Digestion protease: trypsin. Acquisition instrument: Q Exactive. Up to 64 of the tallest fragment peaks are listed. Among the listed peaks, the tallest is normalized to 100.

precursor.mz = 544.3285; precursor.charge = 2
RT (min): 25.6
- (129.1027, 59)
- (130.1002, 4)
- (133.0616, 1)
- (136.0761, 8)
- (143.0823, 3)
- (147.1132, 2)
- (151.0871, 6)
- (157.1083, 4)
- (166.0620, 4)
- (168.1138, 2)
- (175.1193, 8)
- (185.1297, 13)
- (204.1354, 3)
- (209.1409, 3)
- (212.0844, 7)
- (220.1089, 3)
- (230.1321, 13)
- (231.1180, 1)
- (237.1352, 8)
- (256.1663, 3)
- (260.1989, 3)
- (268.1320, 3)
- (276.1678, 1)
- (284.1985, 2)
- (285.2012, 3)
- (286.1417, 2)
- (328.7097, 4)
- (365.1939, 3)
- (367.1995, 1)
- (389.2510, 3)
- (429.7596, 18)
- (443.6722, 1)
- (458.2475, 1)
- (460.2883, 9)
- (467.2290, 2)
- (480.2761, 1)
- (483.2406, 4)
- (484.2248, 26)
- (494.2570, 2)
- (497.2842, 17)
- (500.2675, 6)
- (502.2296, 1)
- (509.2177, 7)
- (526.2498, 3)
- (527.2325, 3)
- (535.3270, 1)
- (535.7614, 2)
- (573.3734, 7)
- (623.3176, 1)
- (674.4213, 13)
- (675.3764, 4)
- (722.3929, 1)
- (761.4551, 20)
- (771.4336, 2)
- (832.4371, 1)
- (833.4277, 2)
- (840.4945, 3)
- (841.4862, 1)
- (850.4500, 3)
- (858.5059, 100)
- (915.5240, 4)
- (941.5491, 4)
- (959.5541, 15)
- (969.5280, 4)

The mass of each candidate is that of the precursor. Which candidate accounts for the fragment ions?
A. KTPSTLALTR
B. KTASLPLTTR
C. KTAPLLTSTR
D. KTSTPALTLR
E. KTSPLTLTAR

Answer A: KTPSTLALTR. Matched b and y fragment ions: 11 for A, 6 for B, 7 for C, 7 for D and 7 for E.

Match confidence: 0.99
Fragment ions:
157.11,y1-H2O
175.12,y1
185.13,LA internal
268.13,TPS-H2O internal
276.17,y2
286.14,TPS internal
328.71,y6-H2O^2
389.25,y3
429.76,y8^2
460.29,y4
480.28,y9^2
535.33,parent-H2O^2
573.37,y5
674.42,y6
761.46,y7
840.49,y8-H2O
841.49,y8-NH3
858.51,y8
941.55,y9-H2O
959.55,y9